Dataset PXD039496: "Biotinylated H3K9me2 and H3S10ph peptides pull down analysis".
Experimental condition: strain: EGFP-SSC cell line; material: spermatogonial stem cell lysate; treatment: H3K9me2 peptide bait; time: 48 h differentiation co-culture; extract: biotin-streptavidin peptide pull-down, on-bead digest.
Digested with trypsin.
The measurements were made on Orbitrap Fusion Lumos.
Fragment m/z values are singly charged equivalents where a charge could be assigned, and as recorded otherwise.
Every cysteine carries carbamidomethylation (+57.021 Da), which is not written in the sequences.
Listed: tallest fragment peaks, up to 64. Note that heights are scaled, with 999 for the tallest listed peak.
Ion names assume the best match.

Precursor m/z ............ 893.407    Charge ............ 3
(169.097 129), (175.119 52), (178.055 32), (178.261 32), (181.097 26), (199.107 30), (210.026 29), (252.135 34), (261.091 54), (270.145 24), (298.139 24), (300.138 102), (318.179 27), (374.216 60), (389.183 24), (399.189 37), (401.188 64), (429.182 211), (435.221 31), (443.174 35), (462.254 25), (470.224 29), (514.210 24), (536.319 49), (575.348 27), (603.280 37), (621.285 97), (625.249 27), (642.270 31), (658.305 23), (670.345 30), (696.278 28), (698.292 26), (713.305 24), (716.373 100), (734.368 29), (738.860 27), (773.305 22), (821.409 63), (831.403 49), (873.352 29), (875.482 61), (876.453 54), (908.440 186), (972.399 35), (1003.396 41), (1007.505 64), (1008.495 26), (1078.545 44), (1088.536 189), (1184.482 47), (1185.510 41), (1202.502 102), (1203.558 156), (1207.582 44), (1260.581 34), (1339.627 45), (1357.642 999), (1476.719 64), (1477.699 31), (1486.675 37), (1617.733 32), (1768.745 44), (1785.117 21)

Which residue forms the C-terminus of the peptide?
K (lysine).

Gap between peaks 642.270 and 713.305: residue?
Here the gap is 71.035, a match for alanine (A) with its residue mass of 71.037.

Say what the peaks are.
252.135 int. PTA-H2O; 270.145 int. PTA; 399.189 int. EPTA; 435.221 y(4); 443.174 int. PCGQ; 470.224 int. PTAEA; 514.210 b(5); 603.280 y(6)-H2O; 621.285 y(6); 625.249 b(6)-NH3; 642.270 b(6); 696.278 b(7)-NH3; 713.305 b(7); 734.368 y(7); 738.860 y(15)^2; 821.409 y(8); 908.440 y(9); 972.399 b(9); 1007.505 y(10); 1078.545 y(11); 1184.482 b(11)-H2O; 1202.502 b(11); 1207.582 y(12); 1476.719 y(15)

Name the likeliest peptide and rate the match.
QAPCGQACVTEPTAEAVSSIGENSSK
Chance of being right: 99%

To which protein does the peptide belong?
Ribosomal RNA processing protein 1 homolog B (Rrp1b, Q91YK2), residues 415 to 440.

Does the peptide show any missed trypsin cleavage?
The peptide contains none.

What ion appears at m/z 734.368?
m/z 734.368, ion y(7), the last 7 residues (IGENSSK), charge 1+.

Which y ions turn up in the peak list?
y4, y6, y7, y8, y9, y10, y11, y12 and y15.